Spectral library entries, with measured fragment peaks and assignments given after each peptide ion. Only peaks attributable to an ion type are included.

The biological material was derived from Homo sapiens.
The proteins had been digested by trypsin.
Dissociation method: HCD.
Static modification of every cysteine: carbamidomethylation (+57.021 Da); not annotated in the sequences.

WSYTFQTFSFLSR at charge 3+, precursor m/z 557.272
101.072	96	imm Q
120.081	999	imm F
136.076	213	imm Y
158.093	24	y1-NH3
159.092	291	imm W
173.129	19	internal LS-CO
175.119	189	y1
201.124	74	internal LS
207.113	103	internal FS-CO
212.103	57	internal QT-H2O
221.129	154	internal TF-CO
223.108	79	internal SY-CO
230.113	57	internal QT
235.107	86	internal FS
237.124	16	internal YT-CO
245.126	99	y2-NH3
247.109	57	internal YT-H2O
249.123	54	internal TF
251.101	55	internal SY
256.108	25	b2-H2O
262.151	88	y2
265.117	20	internal YT
274.119	54	b2
276.133	23	internal FQ
334.142	57	internal SYT-H2O
352.150	25	internal SYT
358.210	26	y3-NH3
359.174	25	internal TFQ-H2O
375.236	125	y3
377.184	16	internal TFQ
419.173	44	b3-H2O
520.217	46	b4-H2O
522.303	172	y4
591.325	19	y5-H2O
609.335	500	y5
756.405	188	y6
839.436	19	y7-H2O
857.448	148	y7
967.495	25	y8-H2O
968.486	18	y8-NH3
Confidence: 99%